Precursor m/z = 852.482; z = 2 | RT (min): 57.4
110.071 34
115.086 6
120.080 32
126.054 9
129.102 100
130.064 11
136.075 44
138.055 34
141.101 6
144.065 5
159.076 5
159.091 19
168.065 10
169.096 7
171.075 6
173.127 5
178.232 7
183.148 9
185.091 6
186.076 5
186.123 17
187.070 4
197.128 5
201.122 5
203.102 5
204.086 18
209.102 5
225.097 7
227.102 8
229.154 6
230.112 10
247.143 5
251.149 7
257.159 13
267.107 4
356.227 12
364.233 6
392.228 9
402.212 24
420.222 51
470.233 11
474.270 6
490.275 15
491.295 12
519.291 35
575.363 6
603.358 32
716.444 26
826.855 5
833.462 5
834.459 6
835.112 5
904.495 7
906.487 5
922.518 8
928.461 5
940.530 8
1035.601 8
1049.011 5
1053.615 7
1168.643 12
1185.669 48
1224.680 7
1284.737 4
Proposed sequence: AGKYVPAIAHLIHSLN
P(correct): 0.90
Modifications: none
Elemental formula: C79H126N22O20
Theoretical neutral mass: 1702.9519 Da
Backbone bonds with an ion: 6 of 15
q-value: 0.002
Protein match: Probable serine carboxypeptidase CPVL (CPVL, Q9H3G5)
Residues: 206-221
Protein's organism: Homo sapiens
Observed mass: 1702.949 Da
Residues the ladder does not order: A1-K3, P6-I8, H10-I12, H13-N16
Fragment assignments:
110.071 34 Imm-H
115.086 6 none
120.080 32 none
126.054 9 none
129.102 100 none
130.064 11 none
136.075 44 Imm-Y
138.055 34 none
141.101 6 none
144.065 5 none
159.076 5 none
159.091 19 none
168.065 10 none
169.096 7 none
171.075 6 none
173.127 5 none
178.232 7 none
183.148 9 none
185.091 6 none
186.076 5 none
186.123 17 none
187.070 4 none
197.128 5 none
201.122 5 none
203.102 5 none
204.086 18 none
209.102 5 none
225.097 7 none
227.102 8 none
229.154 6 none
230.112 10 none
247.143 5 none
251.149 7 none
257.159 13 b(3)
267.107 4 none
356.227 12 none
364.233 6 HLI internal
392.228 9 a(4)
402.212 24 b(4)-H2O
420.222 51 b(4)
470.233 11 y(4)
474.270 6 none
490.275 15 PAIAH internal
491.295 12 a(5)
519.291 35 b(5)
575.363 6 none
603.358 32 PAIAHL internal
716.444 26 none
826.855 5 none
833.462 5 y(7)
834.459 6 none
835.112 5 none
904.495 7 y(8)
906.487 5 none
922.518 8 none
928.461 5 none
940.530 8 none
1035.601 8 none
1049.011 5 none
1053.615 7 none
1168.643 12 y(11)-NH3
1185.669 48 y(11)
1224.680 7 none
1284.737 4 y(12)

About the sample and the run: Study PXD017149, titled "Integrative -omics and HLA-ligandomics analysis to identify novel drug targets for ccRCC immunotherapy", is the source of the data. The sample material stems from Homo sapiens. Recorded for this sample: material: tumor tissue; clinical group: clear cell renal cell carcinoma; extract: HLA class II peptides (Tü39 and L243 immunoprecipitation). The samples were not digested with a protease. MS2 spectra: HCD, acquired on LTQ Orbitrap.